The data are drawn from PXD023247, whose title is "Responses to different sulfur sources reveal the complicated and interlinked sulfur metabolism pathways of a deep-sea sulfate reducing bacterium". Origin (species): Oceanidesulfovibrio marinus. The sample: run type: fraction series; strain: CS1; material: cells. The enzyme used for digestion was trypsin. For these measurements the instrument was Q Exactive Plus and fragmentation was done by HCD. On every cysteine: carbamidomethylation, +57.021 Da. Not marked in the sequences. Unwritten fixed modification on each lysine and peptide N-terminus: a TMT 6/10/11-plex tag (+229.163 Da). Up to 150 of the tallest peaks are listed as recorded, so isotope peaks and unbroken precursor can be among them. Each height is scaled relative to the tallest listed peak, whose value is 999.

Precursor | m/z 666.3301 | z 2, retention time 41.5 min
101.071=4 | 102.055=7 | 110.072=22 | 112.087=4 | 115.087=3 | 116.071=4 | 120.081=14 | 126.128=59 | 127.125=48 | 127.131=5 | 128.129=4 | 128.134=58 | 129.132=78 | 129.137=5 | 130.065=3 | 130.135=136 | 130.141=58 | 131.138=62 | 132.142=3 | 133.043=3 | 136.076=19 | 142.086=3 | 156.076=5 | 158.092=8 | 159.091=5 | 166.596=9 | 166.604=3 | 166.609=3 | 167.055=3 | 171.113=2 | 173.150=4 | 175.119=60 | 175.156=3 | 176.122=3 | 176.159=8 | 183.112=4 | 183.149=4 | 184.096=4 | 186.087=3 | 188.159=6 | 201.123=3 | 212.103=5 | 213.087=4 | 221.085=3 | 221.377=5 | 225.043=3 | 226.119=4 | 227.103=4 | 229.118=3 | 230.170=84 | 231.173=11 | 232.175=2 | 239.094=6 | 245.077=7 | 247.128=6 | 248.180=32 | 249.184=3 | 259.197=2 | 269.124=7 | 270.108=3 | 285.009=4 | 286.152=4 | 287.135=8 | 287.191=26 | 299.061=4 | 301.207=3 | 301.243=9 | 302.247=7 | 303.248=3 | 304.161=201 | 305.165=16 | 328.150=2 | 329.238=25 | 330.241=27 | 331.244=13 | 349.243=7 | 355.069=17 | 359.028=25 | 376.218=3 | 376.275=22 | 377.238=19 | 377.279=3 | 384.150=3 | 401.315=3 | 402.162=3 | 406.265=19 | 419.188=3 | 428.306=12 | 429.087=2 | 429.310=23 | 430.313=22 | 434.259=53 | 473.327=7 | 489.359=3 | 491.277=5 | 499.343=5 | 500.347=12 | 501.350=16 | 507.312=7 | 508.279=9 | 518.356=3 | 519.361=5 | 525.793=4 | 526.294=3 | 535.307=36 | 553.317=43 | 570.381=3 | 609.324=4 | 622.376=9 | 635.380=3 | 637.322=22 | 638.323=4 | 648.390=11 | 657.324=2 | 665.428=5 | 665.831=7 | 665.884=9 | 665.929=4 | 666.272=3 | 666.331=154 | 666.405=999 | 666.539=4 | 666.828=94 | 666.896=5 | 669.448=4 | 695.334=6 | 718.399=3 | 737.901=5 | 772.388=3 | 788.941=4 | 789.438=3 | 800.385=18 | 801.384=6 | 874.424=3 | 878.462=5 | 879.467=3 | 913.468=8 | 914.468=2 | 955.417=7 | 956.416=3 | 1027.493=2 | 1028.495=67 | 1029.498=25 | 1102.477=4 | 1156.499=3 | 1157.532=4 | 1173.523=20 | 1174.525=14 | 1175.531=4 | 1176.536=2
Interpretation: FMEYLDER
Assignment confidence: 99%
Competing matches: none found
PTMs: only the fixed ones; Elemental formula: C57[13C]4H91N12[15N]O18S; Calculated mass: 1330.6430 Da; Mass error: +2.0 ppm; Matched intensity: 44%; Cleavages seen: 7 of 7; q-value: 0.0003; Protein: D-lactate dehydrogenase (cytochrome) (DQK91_07970, A0A6P1ZIW2); Location: 263-270; Protein's organism: Oceanidesulfovibrio marinus; Termini: one end was not made by the enzyme; Residues the ladder does not order: none
Fragment assignments: 102.055: imm. E | 112.087: imm. R-NH3 | 120.081: imm. F | 126.128: reporter | 127.125: reporter | 127.131: reporter | 128.129: reporter | 128.134: reporter | 129.132: reporter | 129.137: reporter | 130.135: reporter | 130.141: reporter | 131.138: reporter | 132.142: reporter isotope | 136.076: imm. Y | 158.092: y1-NH3 | 175.119: y1 | 176.122: y1 isotope | 230.170: tag ion | 231.173: tag ion isotope | 232.175: tag ion 2nd isotope | 286.152: y2-H2O | 287.135: y2-NH3 | 304.161: y2 | 305.165: y2 isotope | 349.243: a1 | 377.238: b1 | 402.162: y3-NH3 | 419.188: y3 | 508.279: b2 | 609.324: a3 | 637.322: b3 | 638.323: b3 isotope | 657.324: p-H2O 2+ | 666.331: p 2+ | 666.828: p 2+ isotope | 695.334: y5 | 772.388: a4 | 800.385: b4 | 801.384: b4 isotope | 913.468: b5 | 914.468: b5 isotope | 955.417: y7 | 956.416: y7 isotope | 1028.495: b6 | 1029.498: b6 isotope | 1157.532: b7